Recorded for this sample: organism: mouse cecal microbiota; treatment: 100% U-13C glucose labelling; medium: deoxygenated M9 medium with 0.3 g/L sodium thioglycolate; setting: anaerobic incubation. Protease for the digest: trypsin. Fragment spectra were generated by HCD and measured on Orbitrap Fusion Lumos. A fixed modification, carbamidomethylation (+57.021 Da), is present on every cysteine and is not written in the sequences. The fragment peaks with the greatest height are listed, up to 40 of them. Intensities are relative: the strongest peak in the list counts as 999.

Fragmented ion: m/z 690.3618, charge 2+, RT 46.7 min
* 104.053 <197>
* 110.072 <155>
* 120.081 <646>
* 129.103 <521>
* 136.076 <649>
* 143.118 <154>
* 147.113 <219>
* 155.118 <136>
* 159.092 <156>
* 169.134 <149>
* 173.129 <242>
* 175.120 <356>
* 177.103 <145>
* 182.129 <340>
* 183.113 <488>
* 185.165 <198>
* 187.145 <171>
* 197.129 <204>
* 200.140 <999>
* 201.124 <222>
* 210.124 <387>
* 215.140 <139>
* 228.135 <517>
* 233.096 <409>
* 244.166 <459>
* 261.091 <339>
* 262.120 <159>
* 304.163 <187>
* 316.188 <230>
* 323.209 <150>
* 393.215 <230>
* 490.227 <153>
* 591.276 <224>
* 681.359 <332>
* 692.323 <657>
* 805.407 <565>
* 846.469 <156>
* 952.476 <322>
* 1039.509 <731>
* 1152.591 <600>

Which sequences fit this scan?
{"QVISFLTTGEER": "almost certain"}

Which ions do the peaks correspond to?
120.081 -> Imm-F, 173.129 -> internal IS-CO, 175.120 -> y1+, 183.113 -> internal IS-H2O, 187.145 -> internal LT-CO, 197.129 -> internal LT-H2O, 200.140 -> a2+, 201.124 -> internal IS, 210.124 -> b2-H2O+, 215.140 -> internal LT, 228.135 -> b2+, 304.163 -> y2+, 316.188 -> internal LTT, 323.209 -> b3-H2O+, 490.227 -> y4+, 591.276 -> y5+, 681.359 -> prec-H2O++, 692.323 -> y6+, 805.407 -> y7+, 952.476 -> y8+, 1039.509 -> y9+, 1152.591 -> y10+

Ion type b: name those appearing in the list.
b2.